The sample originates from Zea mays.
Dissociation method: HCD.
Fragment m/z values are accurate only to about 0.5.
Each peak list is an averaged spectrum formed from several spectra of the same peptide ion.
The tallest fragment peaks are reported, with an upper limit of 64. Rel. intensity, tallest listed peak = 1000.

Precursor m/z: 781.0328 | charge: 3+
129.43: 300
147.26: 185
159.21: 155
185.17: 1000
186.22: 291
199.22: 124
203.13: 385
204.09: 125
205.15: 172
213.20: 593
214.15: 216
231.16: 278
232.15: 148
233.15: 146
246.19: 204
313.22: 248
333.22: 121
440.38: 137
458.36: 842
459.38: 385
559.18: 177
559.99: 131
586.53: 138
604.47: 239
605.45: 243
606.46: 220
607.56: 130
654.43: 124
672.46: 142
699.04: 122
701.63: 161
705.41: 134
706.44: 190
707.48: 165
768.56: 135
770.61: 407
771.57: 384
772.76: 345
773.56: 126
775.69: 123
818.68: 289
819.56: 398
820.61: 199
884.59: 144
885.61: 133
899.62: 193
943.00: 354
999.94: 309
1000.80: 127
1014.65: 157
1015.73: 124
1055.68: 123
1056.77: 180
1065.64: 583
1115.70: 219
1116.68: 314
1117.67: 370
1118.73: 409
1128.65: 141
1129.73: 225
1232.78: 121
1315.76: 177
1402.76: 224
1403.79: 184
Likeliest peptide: IVMNSC(cam)SFSWDEN(deam)PSKPTLK
Probability: 98%
Could also be: none in contention
Matched intensity: 34%; Bond coverage: 12 of 19
Fragment assignments: 147.26 -> y1+, 586.53 -> y5+, 770.61 -> y7+, 885.61 -> y8+, 1014.65 -> y9+, 1129.73 -> y10+, 1315.76 -> y11+, 1402.76 -> y12+, 775.69 -> y13++, 999.94 -> y17++, 213.20 -> b2+, 705.41 -> b6+, 185.17 -> a2+, 440.38 -> y4-H2O+ or b4-H2O+, 458.36 -> y4+ or b4+, 159.21 -> Imm-W, 1015.73 -> y9+ isotope, 1403.79 -> y12+ isotope